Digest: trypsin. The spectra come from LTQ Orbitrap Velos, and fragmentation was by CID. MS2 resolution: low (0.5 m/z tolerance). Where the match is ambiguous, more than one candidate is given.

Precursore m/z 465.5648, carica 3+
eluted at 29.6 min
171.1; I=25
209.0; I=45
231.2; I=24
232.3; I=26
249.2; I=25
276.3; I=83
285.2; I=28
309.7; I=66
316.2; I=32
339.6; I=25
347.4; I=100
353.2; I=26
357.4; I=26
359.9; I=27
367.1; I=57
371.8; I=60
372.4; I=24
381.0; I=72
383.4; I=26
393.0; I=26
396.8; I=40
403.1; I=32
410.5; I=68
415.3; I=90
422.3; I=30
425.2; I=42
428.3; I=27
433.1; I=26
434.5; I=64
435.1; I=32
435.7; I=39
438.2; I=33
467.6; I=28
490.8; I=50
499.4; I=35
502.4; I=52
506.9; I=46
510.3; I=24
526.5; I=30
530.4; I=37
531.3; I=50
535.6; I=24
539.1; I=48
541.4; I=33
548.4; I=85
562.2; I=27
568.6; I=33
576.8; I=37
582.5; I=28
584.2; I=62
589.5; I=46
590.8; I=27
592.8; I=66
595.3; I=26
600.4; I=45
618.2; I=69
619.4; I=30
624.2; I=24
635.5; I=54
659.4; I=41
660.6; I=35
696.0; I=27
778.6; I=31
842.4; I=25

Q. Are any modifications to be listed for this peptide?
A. No, there is none to report.

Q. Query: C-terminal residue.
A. Arginine (R)

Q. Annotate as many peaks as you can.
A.
ion	m/z
y2 +TR	276.3
y3 +A	347.4
y4 +S	434.5
y5 +N	548.4
y6 +S	635.5
b2 +AV	171.1
b6	659.4
b7^2 +T	381.0
y7-18^2	359.9
y10-18^2	535.6

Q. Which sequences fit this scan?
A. {"AVHGFFTSNSATR": 0.98}

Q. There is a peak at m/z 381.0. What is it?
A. m/z 381.0 represents b7^2, namely the first 7 residues (AVHGFFT), charge 2+.

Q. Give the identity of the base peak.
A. m/z 347.4 is due to y3, that is, the last 3 residues (ATR), charge 1+.

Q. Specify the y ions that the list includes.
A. y2, y3, y4, y5 and y6.